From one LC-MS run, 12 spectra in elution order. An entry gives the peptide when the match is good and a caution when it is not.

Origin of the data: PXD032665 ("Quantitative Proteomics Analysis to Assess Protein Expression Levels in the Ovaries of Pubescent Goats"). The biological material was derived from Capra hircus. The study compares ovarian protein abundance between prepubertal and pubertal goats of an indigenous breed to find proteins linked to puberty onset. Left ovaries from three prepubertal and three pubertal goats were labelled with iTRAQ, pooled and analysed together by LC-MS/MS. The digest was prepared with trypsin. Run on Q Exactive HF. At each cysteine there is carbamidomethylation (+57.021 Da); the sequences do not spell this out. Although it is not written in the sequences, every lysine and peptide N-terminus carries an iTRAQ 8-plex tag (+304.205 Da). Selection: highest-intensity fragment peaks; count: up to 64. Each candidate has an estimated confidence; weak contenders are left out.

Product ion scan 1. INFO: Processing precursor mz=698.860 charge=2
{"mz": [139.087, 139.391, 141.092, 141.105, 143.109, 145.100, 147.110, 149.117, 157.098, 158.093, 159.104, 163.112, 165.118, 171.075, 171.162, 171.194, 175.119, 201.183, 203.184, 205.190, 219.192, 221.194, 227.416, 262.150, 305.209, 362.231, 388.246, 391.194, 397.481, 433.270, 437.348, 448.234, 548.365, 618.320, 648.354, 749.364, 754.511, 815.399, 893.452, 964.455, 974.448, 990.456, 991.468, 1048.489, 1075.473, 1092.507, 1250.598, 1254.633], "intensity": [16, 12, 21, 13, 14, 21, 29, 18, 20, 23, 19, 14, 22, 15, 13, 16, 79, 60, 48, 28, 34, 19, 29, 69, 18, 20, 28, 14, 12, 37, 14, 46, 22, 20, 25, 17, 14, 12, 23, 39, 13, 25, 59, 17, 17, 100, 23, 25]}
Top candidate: QTNMNLESR
Reliability: 95%
Mods: only the fixed ones; Elemental formula: C49[13C]7H97N18[15N]O20S; Order not fixed by the main ion series: T2-N3
Assignments: 175.119 (y1), 262.150 (y2), 391.194 (y3), 618.320 (y5), 749.364 (y6), 964.455 (y8), 433.270 (b1), 648.354 (b3), 893.452 (b5), 158.093 (y1-NH3)

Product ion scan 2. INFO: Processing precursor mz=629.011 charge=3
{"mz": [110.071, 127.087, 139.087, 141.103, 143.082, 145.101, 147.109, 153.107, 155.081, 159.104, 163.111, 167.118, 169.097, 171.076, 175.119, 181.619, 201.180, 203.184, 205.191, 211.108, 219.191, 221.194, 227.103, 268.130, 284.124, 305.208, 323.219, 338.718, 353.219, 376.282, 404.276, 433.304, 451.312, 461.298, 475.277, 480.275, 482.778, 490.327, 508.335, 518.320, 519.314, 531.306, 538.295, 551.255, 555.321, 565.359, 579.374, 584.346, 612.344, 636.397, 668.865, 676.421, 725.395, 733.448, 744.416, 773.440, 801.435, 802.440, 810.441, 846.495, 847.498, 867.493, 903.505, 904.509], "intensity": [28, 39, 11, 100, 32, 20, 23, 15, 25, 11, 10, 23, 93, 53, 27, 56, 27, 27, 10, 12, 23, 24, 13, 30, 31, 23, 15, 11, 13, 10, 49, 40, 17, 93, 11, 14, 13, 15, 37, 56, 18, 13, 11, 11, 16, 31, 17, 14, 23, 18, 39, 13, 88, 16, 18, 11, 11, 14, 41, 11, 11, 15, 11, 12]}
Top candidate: GVEEGATLVCGGK
Reliability: 35%
Other candidates: DSVSREAEAAGGK (confidence 10%)
Different peptides fit this precursor.
Assignments (first sequence): 451.312 (y1), 508.335 (y2), 565.359 (y3), 725.395 (y4), 555.321 (y8 2+), 461.298 (b2), 490.327 (y2-H2O), 433.304 (a2), 305.208 (intact tag)

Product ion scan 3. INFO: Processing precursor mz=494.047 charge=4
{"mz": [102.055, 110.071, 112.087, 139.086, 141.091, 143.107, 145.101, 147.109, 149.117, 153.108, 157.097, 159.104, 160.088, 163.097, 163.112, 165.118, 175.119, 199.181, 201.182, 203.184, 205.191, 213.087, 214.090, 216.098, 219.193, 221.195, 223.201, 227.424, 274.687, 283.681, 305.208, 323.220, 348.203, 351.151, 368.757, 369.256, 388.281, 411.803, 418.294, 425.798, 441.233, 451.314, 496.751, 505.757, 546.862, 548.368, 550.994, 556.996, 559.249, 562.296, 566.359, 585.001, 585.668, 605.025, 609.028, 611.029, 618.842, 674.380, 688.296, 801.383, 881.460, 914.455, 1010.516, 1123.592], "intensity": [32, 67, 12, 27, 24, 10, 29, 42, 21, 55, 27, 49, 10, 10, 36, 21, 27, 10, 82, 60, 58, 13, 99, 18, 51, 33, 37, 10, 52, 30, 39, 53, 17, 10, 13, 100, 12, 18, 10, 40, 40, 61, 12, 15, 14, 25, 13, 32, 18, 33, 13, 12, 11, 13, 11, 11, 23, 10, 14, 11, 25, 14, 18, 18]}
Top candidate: KLFNGPCPK
Reliability: 30%
Assignments: 451.314 (y1), 548.368 (y2), 274.687 (y2 2+), 1123.592 (y7), 562.296 (y7 2+), 618.842 (y8 2+), 369.256 (b1 2+), 425.798 (b2 2+), 305.208 (intact tag)

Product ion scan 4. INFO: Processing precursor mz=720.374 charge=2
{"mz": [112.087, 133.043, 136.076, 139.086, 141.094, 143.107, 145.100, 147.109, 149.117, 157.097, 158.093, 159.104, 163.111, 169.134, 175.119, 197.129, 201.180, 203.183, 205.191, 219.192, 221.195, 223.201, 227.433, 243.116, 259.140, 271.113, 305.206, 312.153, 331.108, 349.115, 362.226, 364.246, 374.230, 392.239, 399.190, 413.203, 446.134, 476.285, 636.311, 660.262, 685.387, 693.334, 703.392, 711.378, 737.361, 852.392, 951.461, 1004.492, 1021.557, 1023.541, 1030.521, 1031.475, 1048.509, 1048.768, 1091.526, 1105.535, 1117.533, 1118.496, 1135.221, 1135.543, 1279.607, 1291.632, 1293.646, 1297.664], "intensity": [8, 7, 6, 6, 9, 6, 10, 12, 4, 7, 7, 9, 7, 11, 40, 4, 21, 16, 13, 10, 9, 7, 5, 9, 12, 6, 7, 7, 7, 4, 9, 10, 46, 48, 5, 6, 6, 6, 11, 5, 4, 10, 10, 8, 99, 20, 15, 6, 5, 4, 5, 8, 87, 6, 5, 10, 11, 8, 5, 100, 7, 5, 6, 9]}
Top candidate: SPVDTCSITR
Reliability: 99%
Mods: only the fixed ones; Elemental formula: C52[13C]7H102N17[15N]O21S; Order not fixed by the main ion series: S7-T9
Assignments: 175.119 (y1), 476.285 (y4), 636.311 (y5), 737.361 (y6), 852.392 (y7), 951.461 (y8), 1048.509 (y9), 392.239 (b1), 703.392 (b4), 158.093 (y1-NH3), 259.140 (y2-NH3), 1031.475 (y9-NH3), 685.387 (b4-H2O), 364.246 (a1), 711.378 (precursor-H2O 2+), 169.134 (PV-CO internal), 197.129 (PV internal), 312.153 (PVD internal), 331.108 (TCS-H2O internal), 349.115 (TCS internal), 413.203 (PVDT internal), 660.262 (PVDTCS internal), 112.087 (R-NH3 immonium), 133.043 (C(cam) immonium)

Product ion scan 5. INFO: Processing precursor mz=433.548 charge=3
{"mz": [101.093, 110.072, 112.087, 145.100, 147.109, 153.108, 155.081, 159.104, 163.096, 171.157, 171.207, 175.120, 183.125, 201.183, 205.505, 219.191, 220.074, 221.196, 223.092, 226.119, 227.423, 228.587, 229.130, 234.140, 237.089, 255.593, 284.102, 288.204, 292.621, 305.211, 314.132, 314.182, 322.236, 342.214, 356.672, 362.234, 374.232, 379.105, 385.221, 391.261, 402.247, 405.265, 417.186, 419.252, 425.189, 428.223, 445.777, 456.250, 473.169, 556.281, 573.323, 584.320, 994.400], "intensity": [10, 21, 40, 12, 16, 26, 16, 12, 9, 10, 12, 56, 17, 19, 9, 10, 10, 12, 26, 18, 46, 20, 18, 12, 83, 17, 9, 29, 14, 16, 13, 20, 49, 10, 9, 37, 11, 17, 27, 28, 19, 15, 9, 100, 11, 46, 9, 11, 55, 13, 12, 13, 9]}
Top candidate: no confident match

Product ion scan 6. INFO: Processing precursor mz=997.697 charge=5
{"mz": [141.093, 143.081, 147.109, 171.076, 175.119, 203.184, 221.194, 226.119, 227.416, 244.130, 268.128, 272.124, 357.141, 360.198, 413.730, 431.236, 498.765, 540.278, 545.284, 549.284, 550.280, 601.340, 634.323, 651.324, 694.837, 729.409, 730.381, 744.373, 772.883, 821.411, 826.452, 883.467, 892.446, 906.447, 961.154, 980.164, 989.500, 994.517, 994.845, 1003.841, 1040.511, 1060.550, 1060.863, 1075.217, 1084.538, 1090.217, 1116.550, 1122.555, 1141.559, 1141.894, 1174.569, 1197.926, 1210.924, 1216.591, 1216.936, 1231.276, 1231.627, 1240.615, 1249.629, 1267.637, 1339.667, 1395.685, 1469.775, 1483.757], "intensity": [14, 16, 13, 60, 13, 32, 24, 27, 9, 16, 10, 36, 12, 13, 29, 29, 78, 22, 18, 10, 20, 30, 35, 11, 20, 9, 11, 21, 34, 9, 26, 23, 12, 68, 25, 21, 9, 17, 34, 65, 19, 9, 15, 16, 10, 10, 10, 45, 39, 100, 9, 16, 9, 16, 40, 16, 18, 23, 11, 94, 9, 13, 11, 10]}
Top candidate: none found

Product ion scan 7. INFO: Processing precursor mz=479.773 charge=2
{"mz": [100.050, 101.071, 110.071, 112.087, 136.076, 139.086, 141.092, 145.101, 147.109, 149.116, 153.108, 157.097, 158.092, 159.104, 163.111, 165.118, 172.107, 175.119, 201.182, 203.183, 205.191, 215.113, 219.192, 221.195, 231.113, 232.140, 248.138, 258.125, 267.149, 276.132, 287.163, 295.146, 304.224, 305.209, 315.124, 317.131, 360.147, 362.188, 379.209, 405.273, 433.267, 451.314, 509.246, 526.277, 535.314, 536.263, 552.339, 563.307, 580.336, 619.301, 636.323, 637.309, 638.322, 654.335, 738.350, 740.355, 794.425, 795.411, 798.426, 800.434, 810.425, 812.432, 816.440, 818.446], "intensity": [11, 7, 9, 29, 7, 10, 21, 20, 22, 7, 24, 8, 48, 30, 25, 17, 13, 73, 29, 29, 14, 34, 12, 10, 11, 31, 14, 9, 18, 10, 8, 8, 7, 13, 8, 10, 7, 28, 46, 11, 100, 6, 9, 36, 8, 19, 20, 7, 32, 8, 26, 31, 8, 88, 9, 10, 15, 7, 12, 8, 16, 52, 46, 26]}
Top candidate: unknown

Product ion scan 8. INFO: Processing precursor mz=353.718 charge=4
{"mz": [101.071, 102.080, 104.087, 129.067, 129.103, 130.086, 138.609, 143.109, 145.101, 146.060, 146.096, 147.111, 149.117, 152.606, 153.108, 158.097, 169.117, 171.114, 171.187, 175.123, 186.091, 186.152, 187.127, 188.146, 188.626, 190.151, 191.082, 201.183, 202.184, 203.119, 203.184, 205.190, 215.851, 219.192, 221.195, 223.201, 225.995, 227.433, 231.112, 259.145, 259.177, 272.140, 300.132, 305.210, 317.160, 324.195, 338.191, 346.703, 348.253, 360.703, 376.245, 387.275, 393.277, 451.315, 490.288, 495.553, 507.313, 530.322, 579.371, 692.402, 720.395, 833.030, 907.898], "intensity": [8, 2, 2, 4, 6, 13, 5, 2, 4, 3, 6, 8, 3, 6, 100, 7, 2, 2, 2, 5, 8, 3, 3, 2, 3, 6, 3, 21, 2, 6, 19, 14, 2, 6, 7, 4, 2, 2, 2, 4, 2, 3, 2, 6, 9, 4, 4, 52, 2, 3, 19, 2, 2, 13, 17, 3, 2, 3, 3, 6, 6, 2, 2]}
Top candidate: no confident match

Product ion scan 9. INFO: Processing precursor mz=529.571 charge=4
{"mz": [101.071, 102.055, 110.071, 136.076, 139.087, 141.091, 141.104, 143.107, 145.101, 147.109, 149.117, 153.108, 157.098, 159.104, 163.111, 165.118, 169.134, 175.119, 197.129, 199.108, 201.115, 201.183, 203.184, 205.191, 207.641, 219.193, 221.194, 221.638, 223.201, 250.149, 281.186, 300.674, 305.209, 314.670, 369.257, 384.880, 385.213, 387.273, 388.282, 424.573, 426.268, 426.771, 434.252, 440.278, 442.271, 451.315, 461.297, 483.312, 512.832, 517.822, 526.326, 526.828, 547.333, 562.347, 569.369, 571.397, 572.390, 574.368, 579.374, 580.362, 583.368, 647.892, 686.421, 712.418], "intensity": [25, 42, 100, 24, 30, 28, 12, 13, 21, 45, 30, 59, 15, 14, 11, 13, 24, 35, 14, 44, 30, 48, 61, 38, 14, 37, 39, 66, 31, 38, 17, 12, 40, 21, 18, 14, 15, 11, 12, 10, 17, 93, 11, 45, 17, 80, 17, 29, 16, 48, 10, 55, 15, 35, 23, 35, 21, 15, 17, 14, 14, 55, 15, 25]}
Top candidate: KDLSLEEIQK
Reliability: 98%
Mods: only the fixed ones; Elemental formula: C73[13C]21H163N22[15N]3O28; Order not fixed by the main ion series: none
Assignments: 451.315 (y1), 579.374 (y2), 369.257 (b1 2+), 426.771 (b2 2+), 483.312 (b3 2+), 526.828 (b4 2+), 583.368 (b5 2+), 647.892 (b6 2+), 712.418 (b7 2+), 562.347 (y2-NH3), 517.822 (b4-H2O 2+), 574.368 (b5-H2O 2+), 101.071 (Q immonium), 102.055 (E immonium), 305.209 (intact tag)

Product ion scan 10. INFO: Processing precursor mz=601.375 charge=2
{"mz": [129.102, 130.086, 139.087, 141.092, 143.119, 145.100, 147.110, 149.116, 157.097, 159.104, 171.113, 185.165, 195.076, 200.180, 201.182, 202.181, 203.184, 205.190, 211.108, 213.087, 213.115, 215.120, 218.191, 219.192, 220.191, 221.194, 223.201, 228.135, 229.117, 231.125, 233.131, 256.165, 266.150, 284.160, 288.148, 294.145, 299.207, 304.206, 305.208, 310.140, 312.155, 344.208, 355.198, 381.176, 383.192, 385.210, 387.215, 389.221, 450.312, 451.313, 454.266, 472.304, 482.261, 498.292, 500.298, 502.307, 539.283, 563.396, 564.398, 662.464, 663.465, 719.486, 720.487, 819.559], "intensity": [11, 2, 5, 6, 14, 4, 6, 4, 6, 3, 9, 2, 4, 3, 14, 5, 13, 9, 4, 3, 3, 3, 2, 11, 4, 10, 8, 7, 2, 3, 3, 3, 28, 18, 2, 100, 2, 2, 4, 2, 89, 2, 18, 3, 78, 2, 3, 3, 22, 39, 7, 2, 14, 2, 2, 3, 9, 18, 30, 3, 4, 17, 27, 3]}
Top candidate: unassigned

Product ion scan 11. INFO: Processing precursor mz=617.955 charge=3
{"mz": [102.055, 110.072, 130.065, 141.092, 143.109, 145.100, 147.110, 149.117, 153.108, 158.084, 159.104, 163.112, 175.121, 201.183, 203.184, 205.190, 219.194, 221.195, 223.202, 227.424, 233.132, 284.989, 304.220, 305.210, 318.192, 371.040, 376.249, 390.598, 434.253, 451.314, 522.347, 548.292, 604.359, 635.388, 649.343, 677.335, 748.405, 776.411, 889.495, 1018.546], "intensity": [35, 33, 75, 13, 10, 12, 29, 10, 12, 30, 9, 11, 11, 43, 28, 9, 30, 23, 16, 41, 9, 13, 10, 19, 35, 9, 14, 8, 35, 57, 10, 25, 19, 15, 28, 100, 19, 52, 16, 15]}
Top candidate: not identified

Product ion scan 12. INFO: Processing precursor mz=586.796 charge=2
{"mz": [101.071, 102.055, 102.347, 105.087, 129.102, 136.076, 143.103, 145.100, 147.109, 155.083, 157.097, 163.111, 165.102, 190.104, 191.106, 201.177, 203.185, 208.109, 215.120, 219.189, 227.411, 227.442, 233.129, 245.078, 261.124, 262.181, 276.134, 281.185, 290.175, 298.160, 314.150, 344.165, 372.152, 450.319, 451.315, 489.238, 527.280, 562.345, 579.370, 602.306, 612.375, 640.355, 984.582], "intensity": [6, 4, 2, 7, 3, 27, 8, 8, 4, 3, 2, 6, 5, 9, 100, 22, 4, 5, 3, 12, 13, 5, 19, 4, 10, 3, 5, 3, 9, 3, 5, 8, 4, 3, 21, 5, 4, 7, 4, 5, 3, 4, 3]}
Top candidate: no confident match